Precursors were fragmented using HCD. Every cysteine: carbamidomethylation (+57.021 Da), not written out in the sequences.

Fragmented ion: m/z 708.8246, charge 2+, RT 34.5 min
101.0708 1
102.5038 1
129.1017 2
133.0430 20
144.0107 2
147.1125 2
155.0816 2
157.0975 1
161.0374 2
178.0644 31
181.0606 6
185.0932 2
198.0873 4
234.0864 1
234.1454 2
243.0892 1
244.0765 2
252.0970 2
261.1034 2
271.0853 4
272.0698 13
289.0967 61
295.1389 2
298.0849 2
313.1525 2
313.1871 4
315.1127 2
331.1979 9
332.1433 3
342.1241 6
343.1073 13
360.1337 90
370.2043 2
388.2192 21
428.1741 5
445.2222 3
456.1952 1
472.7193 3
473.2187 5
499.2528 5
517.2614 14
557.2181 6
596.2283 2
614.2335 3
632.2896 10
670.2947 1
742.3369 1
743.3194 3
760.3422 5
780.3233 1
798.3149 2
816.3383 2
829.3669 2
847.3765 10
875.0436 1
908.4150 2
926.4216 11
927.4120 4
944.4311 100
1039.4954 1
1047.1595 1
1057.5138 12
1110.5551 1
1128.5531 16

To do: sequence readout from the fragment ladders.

The precursor, m/z 708.8246 with charge state 2+, has neutral mass 1415.635 Da.

From a start of water plus a proton (19.018), the y ions read from the C-terminal end:
y1 147.1125: +128.0947 = K
y2 234.1454: +87.0329 = S
y3 331.1979: +97.0525 = P
y4 388.2192: +57.0213 = G
y5 517.2614: +129.0422 = E
y6 632.2896: +115.0282 = D
y7 760.3422: +128.0526 = Q
y8 847.3765: +87.0343 = S
y9 944.4311: +97.0546 = P
y10 1057.5138: +113.0827 = L/I
y11 1128.5531: +71.0393 = A
Last y -> MH+ (whole peptide): 288.09 = a gap that could be C(+57.02) + Q

b-ion ladder, read starting at the N-terminus, from a single proton (1.007):
b2 289.0967: +288.0894 = a gap that could be C(+57.02) + Q
b3 360.1337: +71.0370 = A
b4 473.2187: +113.0850 = L/I

The steps fix [288.0894 Da]ALPSQDEGPSK, where a mass stands for residues that they leave open. Any L could be I.

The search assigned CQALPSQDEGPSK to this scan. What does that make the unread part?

C[Carbamidomethyl]Q accounts for the 288.0894 gap (calc. 288.089).
The whole peptide comes to 1415.635 Da, against 1415.635 measured.

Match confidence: 99%
Peak labels: 101.0708 is imm(Q) | 129.1017 is y(1)-H2O | 133.0430 is a(1) | 147.1125 is y(1) | 155.0816 is GP internal | 157.0975 is PS-CO internal | 185.0932 is PS internal | 234.1454 is y(2) | 261.1034 is a(2) | 271.0853 is b(2)-H2O | 272.0698 is b(2)-NH3 | 289.0967 is b(2) | 295.1389 is PSQ-H2O internal | 313.1525 is PSQ internal | 313.1871 is y(3)-H2O | 331.1979 is y(3) | 342.1241 is b(3)-H2O | 343.1073 is b(3)-NH3 | 360.1337 is b(3) | 370.2043 is y(4)-H2O | 388.2192 is y(4) | 428.1741 is PSQD internal | 445.2222 is a(4) | 456.1952 is b(4)-NH3 | 472.7193 is y(9)^2+ | 473.2187 is b(4) | 499.2528 is y(5)-H2O | 517.2614 is y(5) | 557.2181 is PSQDE internal | 632.2896 is y(6) | 742.3369 is y(7)-H2O | 743.3194 is y(7)-NH3 | 760.3422 is y(7) | 829.3669 is y(8)-H2O | 847.3765 is y(8) | 926.4216 is y(9)-H2O | 927.4120 is y(9)-NH3 | 944.4311 is y(9) | 1057.5138 is y(10) | 1128.5531 is y(11)